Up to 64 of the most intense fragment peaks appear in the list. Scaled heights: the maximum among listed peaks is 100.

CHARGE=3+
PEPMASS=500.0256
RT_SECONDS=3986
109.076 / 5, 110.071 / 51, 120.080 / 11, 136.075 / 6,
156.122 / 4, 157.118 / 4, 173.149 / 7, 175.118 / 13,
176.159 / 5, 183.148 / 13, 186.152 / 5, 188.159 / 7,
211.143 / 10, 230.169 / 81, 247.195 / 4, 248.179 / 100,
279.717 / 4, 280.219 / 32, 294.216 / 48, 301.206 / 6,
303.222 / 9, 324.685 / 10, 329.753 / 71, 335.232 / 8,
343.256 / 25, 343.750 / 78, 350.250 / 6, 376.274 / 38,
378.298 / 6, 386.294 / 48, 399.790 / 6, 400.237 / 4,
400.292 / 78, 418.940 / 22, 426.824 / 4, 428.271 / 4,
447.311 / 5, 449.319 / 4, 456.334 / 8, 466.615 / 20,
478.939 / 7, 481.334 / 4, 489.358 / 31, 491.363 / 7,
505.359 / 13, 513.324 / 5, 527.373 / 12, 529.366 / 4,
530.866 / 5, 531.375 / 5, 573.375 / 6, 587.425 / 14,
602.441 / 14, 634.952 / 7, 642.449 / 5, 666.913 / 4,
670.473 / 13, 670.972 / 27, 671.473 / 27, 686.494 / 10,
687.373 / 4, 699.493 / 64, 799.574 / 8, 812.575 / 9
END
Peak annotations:
m/z 230.169: cleaved tag
m/z 294.216: b1^2
m/z 343.750: b2^2
m/z 350.250: y4^2
m/z 376.274: y1
m/z 400.292: b3^2
m/z 489.358: y2
m/z 505.359: b5^2
m/z 587.425: b1
m/z 602.441: y3
m/z 686.494: b2
m/z 699.493: y4
m/z 799.574: b3
m/z 812.575: y5
Best candidate: [TMT6plex]-K[TMT6plex]VLPLLK[TMT6plex], 99%
Modified residues: a TMT 6/10/11-plex tag on the N-terminus, a TMT 6/10/11-plex tag on K1 and a TMT 6/10/11-plex tag on K7; Theoretical neutral mass: 1497.0627 Da; Precursor error: -5.1 ppm; Backbone bonds with an ion: 6 of 6; Precursor neutral mass: 1497.055 Da; Order not shown by the fragments: none

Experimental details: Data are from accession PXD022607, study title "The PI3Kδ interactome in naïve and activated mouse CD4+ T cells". Taxon: Mus musculus. Conditions of this sample: material: CD4+ T cell blasts; extract: streptavidin affinity purification; mixed: p110δ-AviTag vs control pull-down, unstimulated vs TCR-stimulated. Proteins were subjected to digestion with trypsin. Fragmentation by HCD; spectra measured on Q Exactive Plus.